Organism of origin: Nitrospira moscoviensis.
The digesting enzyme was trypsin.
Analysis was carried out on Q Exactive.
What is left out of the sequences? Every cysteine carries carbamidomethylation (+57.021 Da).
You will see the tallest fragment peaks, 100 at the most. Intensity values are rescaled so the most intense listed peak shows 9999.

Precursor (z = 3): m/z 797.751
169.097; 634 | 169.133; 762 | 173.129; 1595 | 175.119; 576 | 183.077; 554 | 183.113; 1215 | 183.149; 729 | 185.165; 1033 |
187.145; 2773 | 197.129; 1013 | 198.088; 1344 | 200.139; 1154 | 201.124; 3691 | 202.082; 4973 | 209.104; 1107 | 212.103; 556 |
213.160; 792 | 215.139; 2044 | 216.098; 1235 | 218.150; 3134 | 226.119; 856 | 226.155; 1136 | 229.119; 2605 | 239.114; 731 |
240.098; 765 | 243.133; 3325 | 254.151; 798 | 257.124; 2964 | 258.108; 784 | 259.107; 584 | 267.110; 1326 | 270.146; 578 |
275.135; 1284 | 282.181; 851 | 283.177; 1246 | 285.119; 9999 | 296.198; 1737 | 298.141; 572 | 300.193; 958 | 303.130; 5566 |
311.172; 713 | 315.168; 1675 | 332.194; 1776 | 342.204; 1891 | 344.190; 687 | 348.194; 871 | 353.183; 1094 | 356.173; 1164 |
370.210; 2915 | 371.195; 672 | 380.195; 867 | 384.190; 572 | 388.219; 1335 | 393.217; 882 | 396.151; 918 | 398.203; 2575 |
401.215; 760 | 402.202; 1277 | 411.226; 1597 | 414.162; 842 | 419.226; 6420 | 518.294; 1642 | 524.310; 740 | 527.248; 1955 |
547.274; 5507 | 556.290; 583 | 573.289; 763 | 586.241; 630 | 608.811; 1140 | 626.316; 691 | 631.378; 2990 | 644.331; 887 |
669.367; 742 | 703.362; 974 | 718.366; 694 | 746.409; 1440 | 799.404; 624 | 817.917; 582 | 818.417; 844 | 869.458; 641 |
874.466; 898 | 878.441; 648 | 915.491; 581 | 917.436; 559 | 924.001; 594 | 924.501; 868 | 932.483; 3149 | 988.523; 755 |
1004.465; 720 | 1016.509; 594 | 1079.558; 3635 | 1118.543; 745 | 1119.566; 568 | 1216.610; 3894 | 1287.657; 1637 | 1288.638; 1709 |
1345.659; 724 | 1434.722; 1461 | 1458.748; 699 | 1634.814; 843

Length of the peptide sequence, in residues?
It has 22 residues.

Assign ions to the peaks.
218.15 (y2 +AK); 332.19 (y3 +N); 419.23 (y4 +S); 518.29 (y5 +V); 631.38 (y6 +L); 746.41 (y7 +D); 932.48 (y8 +W); 1079.56 (y9 +F); 1216.61 (y10 +H); 608.81 (y10 2+); 1287.66 (y11 +A); 1434.72 (y12 +F); 1634.81 (y14 +SL); 817.92 (y14 2+); 874.47 (y15 2+ +L); 924.00 (y16 2+ +V); 988.52 (y17 2+ +E); 202.08 (b3 +SGG); 303.13 (b4 +T); 644.33 (b7 +IEV); 200.14 (y2-H2O); 201.12 (y2-NH3); 315.17 (y3-NH3); 401.22 (y4-H2O); 402.20 (y4-NH3); 915.49 (y16-NH3 2+); 285.12 (b4-H2O); 398.20 (b5-H2O); 527.25 (b6-H2O); 626.32 (b7-H2O); 275.14 (a4); 185.17 (internal-VL-CO); 187.15 (internal-TI-CO); 197.13 (internal-TI-H2O); 198.09 (internal-GGT-H2O); 209.10 (internal-AH); 213.16 (internal-VL); 215.14 (internal-TI); 216.10 (internal-GGT); 229.12 (internal-EV); 243.13 (internal-IE); 282.18 (internal-VLS-H2O); 300.19 (internal-VLS); 342.20 (internal-IEV); 348.19 (internal-SLF); 356.17 (internal-FAH); 586.24 (internal-HFWD); 818.42 (y14 2+ iso1); 924.50 (y16 2+ iso1)

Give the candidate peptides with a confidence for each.
SGGTIEVLSLFAHFWDLVSNAK
Estimated confidence: confident, 99%

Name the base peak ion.
mz=285.119; ion=b4-H2O; description=the first 4 residues (SGGT), charge 1+ after loss of water